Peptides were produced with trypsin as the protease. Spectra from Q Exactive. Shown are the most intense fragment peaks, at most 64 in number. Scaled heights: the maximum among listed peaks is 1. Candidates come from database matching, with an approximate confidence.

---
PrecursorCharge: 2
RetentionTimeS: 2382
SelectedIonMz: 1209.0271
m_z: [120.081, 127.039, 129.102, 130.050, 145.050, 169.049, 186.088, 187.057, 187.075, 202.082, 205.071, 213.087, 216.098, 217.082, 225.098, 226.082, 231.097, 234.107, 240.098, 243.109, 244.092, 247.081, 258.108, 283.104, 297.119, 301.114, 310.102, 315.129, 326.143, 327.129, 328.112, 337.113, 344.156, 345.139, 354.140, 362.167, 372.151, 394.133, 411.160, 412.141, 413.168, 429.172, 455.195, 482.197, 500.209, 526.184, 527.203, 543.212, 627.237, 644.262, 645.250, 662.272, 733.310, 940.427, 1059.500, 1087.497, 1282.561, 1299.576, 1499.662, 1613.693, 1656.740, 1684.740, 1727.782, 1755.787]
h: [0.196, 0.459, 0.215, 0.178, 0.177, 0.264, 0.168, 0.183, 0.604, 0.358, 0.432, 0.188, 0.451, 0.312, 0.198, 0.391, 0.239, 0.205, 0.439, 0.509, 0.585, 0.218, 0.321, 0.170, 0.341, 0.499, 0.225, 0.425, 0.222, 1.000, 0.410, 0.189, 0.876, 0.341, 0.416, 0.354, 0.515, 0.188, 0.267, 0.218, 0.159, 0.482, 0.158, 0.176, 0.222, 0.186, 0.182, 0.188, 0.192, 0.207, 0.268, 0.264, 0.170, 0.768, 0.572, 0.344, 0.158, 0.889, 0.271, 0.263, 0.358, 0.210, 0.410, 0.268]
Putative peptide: NSGGSSFFRFPDAENAAGGGEQNT
Assignment confidence: 90%
Also possible: none close
Modifications: none
Chemical formula: C101H145N31O39
Calculated monoisotopic mass: 2416.0316 Da
Share of listed intensity explained: 61%
Backbone bonds with an ion: 10 of 23
Observed mass: 2416.040 Da
Specificity: one end was not made by the enzyme
Residues whose order the peaks leave open: N1-S2, G3-R9, P11-D12, A13-E14, G18-E21, N23-T24
Peak labels: 120.08: imm. F, 186.09: internal-AGG, 202.08: b2, 216.10: y2-H2O, 217.08: y2-NH3, 226.08: internal-GGE-H2O, 234.11: y2, 243.11: internal-AGGG, 244.09: internal-GGE, 297.12: internal-AEN-H2O, 301.11: internal-GGGE, 315.13: internal-AEN, 344.16: y3-H2O, 345.14: y3-NH3, 354.14: internal-EQN-H2O, 362.17: y3, 372.15: internal-EQN, 413.17: internal-PDAE, 429.17: internal-GEQN, 644.26: y7-H2O, 645.25: y7-NH3, 662.27: y7, 733.31: y8, 940.43: b9, 1059.50: a10, 1087.50: b10, 1282.56: b12-NH3, 1299.58: b12, 1499.66: b14, 1613.69: b15, 1656.74: a16, 1684.74: b16, 1727.78: a17, 1755.79: b17